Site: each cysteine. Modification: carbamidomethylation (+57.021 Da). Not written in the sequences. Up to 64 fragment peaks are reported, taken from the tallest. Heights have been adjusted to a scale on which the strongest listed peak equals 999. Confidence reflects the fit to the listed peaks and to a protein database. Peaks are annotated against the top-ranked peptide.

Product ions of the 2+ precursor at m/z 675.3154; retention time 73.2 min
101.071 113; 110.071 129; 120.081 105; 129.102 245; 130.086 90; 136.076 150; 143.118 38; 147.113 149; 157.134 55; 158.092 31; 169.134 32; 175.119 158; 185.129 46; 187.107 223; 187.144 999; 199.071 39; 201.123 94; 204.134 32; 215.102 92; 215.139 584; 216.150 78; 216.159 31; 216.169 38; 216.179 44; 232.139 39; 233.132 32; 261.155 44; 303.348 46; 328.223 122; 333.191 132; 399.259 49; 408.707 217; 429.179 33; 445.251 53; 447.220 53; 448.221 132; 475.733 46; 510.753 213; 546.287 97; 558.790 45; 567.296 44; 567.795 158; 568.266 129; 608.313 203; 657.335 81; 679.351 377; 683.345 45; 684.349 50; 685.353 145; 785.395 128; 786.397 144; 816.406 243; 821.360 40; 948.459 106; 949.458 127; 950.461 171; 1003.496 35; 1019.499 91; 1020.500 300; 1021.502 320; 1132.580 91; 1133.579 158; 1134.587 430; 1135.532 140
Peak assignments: 175.119 y1 | 232.139 y2 | 445.251 y4 | 608.313 y5 | 679.351 y6 | 816.406 y7 | 408.707 y7^2 | 1020.500 y9 | 510.753 y9^2 | 1135.532 y10 | 568.266 y10^2 | 215.102 b2 | 158.092 y1-NH3 | 187.107 a2 | 448.221 internal AYNV | 110.071 imm H | 120.081 imm F | 136.076 imm Y | 1021.502 y9 M+1
Leading candidate: DVDGFHAYNVGR
ID confidence: confident
PTMs: none
Calculated monoisotopic mass: 1348.6160 Da
Cleavages seen: 8 of 11
Observed mass: 1348.616 Da
Residues the ladder does not order: D1-V2, G4-F5, N9-V10

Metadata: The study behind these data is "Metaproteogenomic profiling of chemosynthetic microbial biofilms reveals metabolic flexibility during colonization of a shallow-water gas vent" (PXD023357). Sample conditions: organism: microbial mat metagenome (Epsilon- and Gammaproteobacteria); material: filamentous microbial biofilm; setting: shallow-water marine gas vent, about 3 m depth; extract: total protein, Laemmli buffer and urea, in-gel trypsin digest; method: label-free nanoLC-MS/MS, C18, Q Exactive HF, data-dependent acquisition. Proteolysis: trypsin.